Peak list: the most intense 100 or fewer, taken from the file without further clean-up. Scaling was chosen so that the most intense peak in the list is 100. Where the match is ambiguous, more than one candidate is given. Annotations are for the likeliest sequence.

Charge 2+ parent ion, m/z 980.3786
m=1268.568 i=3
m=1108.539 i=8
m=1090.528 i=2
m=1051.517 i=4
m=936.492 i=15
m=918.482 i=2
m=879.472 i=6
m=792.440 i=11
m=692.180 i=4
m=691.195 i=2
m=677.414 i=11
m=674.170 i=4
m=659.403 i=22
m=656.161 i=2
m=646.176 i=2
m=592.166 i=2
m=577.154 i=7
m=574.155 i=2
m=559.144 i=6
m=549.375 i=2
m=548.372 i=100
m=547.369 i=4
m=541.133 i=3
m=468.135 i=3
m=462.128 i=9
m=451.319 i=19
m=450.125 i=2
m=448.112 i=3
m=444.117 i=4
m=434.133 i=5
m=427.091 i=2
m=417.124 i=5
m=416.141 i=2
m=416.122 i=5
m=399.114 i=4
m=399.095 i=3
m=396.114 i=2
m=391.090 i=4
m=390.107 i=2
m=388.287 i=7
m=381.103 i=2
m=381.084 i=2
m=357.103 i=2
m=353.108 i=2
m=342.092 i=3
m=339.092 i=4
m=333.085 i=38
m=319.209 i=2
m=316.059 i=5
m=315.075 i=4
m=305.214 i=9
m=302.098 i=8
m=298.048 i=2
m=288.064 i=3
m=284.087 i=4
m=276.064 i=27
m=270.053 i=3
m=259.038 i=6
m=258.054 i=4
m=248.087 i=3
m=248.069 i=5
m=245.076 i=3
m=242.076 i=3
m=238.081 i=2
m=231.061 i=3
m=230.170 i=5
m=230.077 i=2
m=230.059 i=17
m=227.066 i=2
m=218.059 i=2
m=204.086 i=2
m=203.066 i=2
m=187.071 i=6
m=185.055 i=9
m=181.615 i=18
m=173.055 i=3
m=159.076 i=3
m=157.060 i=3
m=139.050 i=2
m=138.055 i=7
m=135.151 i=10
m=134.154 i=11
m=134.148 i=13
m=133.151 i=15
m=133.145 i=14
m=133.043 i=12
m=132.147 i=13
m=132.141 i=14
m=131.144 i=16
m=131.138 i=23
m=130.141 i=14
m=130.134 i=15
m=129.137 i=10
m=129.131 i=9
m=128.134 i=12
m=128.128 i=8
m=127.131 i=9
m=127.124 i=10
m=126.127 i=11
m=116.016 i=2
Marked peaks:
y(1) +K(+304.21): 451.319
y(2) +P: 548.372
y(3) +E: 677.414
y(4) +D: 792.440
y(5) +S: 879.472
y(6) +G: 936.492
y(7) +D: 1051.517
y(8) +G: 1108.539
y(9) +C(+57.02): 1268.568
b(2) +C(+57.02)D: 276.064
b(3) +G: 333.085
b(4) +E: 462.128
b(5) +D: 577.154
b(6) +D: 692.180
y(3)-H2O: 659.403
y(6)-H2O: 918.482
y(8)-H2O: 1090.528
b(2)-H2O: 258.054
b(3)-H2O: 315.075
b(4)-H2O: 444.117
b(5)-H2O: 559.144
b(6)-H2O: 674.170
a(2): 248.069
a(4): 434.133
int(GE-CO): 159.076
int(DG): 173.055
int(SD-H2O): 185.055
int(GE): 187.071
int(SD): 203.066
int(C(+57.02)G): 218.059
int(ED-H2O): 227.066
int(GDG): 230.077
int(DD): 231.061
int(ED): 245.076
int(DGE-H2O): 284.087
int(DGE): 302.098
int(C(+57.02)GDG): 390.107
int(DDC(+57.02)): 391.090
int(DGED): 417.124
int(DDC(+57.02)G): 448.112
imm C(cam): 133.043
cleaved tag: 305.214
reporter ion: 126.127
reporter ion: 127.124
reporter ion: 127.131
reporter ion: 128.128
reporter ion: 128.134
reporter ion: 129.131
reporter ion: 129.137
reporter ion: 130.134
reporter ion: 130.141
reporter ion: 131.138
reporter ion: 131.144
reporter ion: 132.141
reporter ion: 132.147
reporter ion: 133.145
reporter ion: 133.151
reporter ion: 134.148
reporter ion: 134.154
reporter ion: 135.151
y(2)+i: 549.375
Suggested sequence: C(+57.02)DGEDDC(+57.02)GDGSDEPK(+304.21)
Certainty: 99%
Elemental formula: C68[13C]7H115N19[15N]2O36S2; Theoretical neutral mass: 1958.7431 Da; Error: -0.2 ppm; Intensity explained: 81%; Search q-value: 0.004; Taxon: Homo sapiens; Neutral mass: 1958.743 Da; Order taken from the database: C1-D2

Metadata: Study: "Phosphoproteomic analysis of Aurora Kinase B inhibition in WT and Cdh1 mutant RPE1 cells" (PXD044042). The sample derives from Homo sapiens. Recorded for this sample: strain: RPE1; material: cells; tmt mix: wild type and Cdh1 mutant, barasertib and untreated. Digestion: trypsin. How were the spectra acquired? On Orbitrap Eclipse, using HCD.